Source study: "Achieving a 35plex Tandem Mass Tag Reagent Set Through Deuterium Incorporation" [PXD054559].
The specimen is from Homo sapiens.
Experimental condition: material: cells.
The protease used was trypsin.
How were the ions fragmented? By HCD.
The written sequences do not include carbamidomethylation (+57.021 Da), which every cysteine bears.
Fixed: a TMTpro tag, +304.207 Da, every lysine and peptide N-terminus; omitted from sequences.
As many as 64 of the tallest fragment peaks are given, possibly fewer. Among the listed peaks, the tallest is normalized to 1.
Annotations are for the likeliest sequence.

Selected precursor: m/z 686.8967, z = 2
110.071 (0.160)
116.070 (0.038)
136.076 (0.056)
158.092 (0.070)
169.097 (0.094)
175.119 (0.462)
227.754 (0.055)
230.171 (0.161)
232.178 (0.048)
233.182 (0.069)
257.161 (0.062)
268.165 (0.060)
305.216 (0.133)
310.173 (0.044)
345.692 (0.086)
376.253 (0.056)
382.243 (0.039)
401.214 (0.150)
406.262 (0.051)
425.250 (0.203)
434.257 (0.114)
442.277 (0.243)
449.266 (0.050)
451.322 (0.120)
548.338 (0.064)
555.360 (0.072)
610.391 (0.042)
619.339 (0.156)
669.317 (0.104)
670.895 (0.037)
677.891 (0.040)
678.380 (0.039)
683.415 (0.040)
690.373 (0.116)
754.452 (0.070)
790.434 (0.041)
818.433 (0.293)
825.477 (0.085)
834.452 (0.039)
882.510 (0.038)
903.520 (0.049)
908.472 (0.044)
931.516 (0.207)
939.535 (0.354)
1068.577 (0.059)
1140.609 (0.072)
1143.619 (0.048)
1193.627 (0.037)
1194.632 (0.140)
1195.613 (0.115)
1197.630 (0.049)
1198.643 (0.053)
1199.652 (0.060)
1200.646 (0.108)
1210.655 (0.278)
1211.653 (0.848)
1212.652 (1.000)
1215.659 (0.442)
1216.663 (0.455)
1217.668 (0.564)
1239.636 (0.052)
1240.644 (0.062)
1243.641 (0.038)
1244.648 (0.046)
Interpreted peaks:
175.119 → y1
442.277 → y4
555.360 → y5
683.415 → y6
754.452 → y7
882.510 → y8
939.535 → y9
434.257 → b1
619.339 → b3
690.373 → b4
818.433 → b5
931.516 → b6
158.092 → y1-NH3
257.161 → y2-NH3
425.250 → y4-NH3
406.262 → a1
790.434 → a5
903.520 → a6
677.891 → parent-H2O++
678.380 → parent-NH3++
268.165 → internal-PAV
305.216 → intact tag
Likeliest peptide: EGQAQLPAVR - 0.99
PTMs: only the fixed ones; Molecular formula: C53[13C]7H102N16[15N]2O18; Monoisotopic mass: 1371.7795 Da; Precursor error: -0.5 ppm; Protein match: Ubiquitin carboxyl-terminal hydrolase 36 (USP36, Q9P275); Stretches of unproven order: P7-V9